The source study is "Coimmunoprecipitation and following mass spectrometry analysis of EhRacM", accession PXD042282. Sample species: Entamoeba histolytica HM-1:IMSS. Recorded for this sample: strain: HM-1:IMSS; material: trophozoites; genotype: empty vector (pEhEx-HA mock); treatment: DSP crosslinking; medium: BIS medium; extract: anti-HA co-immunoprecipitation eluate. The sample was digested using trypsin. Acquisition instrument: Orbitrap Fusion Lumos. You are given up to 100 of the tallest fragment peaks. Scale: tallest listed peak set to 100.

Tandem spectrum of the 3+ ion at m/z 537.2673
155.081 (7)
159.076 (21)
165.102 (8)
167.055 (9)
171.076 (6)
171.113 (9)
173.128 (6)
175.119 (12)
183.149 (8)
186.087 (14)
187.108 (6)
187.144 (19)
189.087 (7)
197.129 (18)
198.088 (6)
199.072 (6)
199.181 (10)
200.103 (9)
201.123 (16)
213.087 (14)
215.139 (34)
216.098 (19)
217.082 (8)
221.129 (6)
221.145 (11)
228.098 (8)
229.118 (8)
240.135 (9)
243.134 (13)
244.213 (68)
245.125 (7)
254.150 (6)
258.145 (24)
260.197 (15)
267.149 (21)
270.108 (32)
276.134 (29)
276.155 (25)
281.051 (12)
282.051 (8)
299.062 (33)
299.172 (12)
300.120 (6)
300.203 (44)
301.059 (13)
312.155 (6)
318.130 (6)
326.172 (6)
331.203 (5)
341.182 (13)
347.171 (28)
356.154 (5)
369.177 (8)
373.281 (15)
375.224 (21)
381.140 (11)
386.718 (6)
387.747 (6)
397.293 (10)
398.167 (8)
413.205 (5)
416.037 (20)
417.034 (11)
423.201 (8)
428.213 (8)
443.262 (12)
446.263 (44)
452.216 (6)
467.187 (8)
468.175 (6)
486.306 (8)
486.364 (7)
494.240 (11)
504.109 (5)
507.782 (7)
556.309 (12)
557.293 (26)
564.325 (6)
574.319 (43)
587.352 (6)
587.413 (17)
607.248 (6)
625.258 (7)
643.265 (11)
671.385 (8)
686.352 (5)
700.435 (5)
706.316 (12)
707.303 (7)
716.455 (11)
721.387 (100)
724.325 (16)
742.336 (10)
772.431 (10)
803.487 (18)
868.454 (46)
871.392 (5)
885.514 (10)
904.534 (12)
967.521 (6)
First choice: GTSQGPDVFFQAVEK - 99%
PTMs: none
Formula: C72H108N18O24
Theoretical neutral mass: 1608.7784 Da
Precursor error: +1.0 ppm
Matched intensity: 39%
Bond coverage: 8 of 14
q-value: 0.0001
Source protein: pyruvate dehydrogenase (NADP(+)) (EHI_051060, C4LTX6)
Organism: Entamoeba histolytica
Precursor neutral mass: 1608.780 Da
Order not fixed by the main ion series: G1-T2, S3-D7, E14-K15
Peaks accounted for:
159.076  b(2)
228.098  b(3)-H2O
258.145  y(2)-H2O
270.108  int GPD
276.155  y(2)
299.172  int QAV
312.155  int PDV
347.171  int FQA
356.154  b(4)-H2O
369.177  int GPDV
375.224  y(3)
398.167  int QGPD
423.201  int FFQ
428.213  int QAVE
446.263  y(4)
494.240  int FFQA
556.309  y(5)-H2O
557.293  y(5)-NH3
574.319  y(5)
625.258  b(7)-H2O
643.265  b(7)
721.387  y(6)
724.325  b(8)-H2O
742.336  b(8)
868.454  y(7)
871.392  b(9)-H2O
967.521  y(8)